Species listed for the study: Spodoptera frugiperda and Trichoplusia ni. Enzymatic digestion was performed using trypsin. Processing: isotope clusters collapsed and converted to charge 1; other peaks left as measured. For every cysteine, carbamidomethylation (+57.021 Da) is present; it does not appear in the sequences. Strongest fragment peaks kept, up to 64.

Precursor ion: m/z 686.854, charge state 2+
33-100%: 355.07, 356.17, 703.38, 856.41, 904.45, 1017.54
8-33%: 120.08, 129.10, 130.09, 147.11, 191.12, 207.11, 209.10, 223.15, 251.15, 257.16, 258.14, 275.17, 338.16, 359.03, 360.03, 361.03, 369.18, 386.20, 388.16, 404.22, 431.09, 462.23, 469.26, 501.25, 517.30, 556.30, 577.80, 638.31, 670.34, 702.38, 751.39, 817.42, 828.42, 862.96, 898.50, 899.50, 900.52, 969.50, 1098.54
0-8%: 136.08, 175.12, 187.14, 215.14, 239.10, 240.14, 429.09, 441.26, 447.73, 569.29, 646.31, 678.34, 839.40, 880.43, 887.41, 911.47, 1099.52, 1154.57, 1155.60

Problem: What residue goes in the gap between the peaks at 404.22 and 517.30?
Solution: The gap equals 113.08 and corresponds to leucine or isoleucine (L/I), which has a residue mass of 113.08.

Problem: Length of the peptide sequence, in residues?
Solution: 11 residues in total.

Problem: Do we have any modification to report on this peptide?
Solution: No, none to report.

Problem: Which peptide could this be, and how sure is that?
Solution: FAHISNWIEQK (secure)

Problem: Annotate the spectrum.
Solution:
b3	356.17
y7	904.45
y8	1017.54
b7	856.41
y5	703.38
y9²⁺	577.80
y2-NH3	258.14
y3-H2O	386.20
y1-H2O	129.10
int HI-CO	223.15
y2	275.17
y2-H2O	257.16
int HI	251.15
b4	469.26
y3	404.22
b8	969.50
y1	147.11
a7	828.42
b9	1098.54
imm. F	120.08
b6	670.34
int SNW	388.16
b3-H2O	338.16
a2	191.12
int ISNW	501.25
y1-NH3	130.09
int AH	209.10
b5	556.30
y6	817.42
y4	517.30
a4	441.26
y9-NH3²⁺	569.29
y7-NH3	887.41
b7-NH3	839.40
precursor-NH3²⁺	678.34

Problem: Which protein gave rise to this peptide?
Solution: LOW QUALITY PROTEIN: testis-expressed protein 2-like (LOC113492028, A0A7E5V9Z7, Trichoplusia ni), residues 1143 to 1153.

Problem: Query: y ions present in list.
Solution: y1, y2, y3, y4, y5, y6, y7, y8 and y9.

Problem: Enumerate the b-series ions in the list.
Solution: b3, b4, b5, b6, b7, b8 and b9.

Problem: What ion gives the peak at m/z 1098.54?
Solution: m/z 1098.54, ion b9, the first 9 residues (FAHISNWIE), charge 1+.